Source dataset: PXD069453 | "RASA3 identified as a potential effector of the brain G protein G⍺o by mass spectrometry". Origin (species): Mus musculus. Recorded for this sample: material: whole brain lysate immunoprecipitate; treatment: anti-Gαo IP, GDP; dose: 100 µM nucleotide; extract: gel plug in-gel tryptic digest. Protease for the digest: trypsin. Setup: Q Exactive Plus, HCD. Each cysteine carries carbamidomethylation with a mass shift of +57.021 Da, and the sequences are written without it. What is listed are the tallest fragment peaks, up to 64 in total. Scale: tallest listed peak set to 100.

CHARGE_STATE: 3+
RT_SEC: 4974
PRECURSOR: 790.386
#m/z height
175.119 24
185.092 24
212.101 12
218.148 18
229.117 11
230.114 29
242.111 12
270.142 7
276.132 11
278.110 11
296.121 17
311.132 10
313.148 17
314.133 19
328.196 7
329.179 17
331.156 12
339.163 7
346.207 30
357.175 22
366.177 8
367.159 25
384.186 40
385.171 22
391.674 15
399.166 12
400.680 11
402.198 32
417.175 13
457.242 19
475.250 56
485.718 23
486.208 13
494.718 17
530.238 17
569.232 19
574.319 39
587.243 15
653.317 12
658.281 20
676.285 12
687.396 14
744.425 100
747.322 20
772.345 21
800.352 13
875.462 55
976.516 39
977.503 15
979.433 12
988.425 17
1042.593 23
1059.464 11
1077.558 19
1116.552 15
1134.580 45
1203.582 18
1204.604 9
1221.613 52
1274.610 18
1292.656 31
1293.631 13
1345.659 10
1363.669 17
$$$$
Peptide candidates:
#1 QTTAPATM[Oxidation]STAASGTTMGLVEQAK: firm
Elemental formula: C96H165N27O38S2 | Backbone bonds with an ion: 16 of 23 | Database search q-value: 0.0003 | From protein: Calcium/calmodulin-dependent protein kinase type II subunit beta (Camk2b, P28652) | Residues: 319-342 | Organism: Mus musculus | Observed mass: 2368.136 Da | Order taken from the database: Q1-T2, P5-T10, A23-K24
Fragment assignments: 218.15 y2 +AK; 346.21 y3 +Q; 475.25 y4 +E; 574.32 y5 +V; 687.40 y6 +L; 744.43 y7 +G; 875.46 y8 +M; 976.52 y9 +T; 1077.56 y10 +T; 1134.58 y11 +G; 1221.61 y12 +S; 1292.66 y13 +A; 1363.67 y14 +A; 230.11 b2 +QT; 331.16 b3 +T; 402.20 b4 +A; 328.20 y3-H2O; 329.18 y3-NH3; 457.24 y4-H2O; 1345.66 y14-H2O; 212.10 b2-H2O; 313.15 b3-H2O; 314.13 b3-NH3; 384.19 b4-H2O; 385.17 b4-NH3; 653.32 b7-H2O; 800.35 b8-H2O; 988.43 b10-H2O; 1059.46 b11-H2O; 229.12 int VE; 270.14 int TAP; 339.16 int VEQ-H2O; 357.18 int VEQ